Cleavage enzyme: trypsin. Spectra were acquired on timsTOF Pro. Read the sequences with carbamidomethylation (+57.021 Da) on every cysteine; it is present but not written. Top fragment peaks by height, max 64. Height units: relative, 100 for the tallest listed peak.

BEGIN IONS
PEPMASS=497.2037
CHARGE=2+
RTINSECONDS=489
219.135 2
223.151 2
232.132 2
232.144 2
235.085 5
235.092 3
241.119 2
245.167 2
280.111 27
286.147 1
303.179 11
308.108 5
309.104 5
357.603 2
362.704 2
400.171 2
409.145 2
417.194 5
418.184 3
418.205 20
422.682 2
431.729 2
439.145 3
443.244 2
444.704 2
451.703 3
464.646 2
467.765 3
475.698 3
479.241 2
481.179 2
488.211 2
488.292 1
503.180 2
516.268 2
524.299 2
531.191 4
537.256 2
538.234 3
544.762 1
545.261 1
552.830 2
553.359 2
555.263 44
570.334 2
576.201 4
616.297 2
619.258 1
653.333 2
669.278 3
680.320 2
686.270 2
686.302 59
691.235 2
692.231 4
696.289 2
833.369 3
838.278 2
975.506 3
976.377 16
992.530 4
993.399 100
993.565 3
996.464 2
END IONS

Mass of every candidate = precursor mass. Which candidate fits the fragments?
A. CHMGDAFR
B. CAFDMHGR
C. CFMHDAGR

Final answer: C, CFMHDAGR. Matched b and y ion counts: 2 for A, 3 for B and 11 for C.

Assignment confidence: high, 99%
Fragment annotation: 232.144: y2, 280.111: a2, 286.147: y3-NH3, 303.179: y3, 308.108: b2, 417.194: y7²⁺, 418.205: y4, 439.145: b3, 537.256: y5-H2O, 538.234: y5-NH3, 555.263: y5, 576.201: b4, 669.278: y6-NH3, 686.302: y6, 691.235: b5, 833.369: y7, 993.399: precursor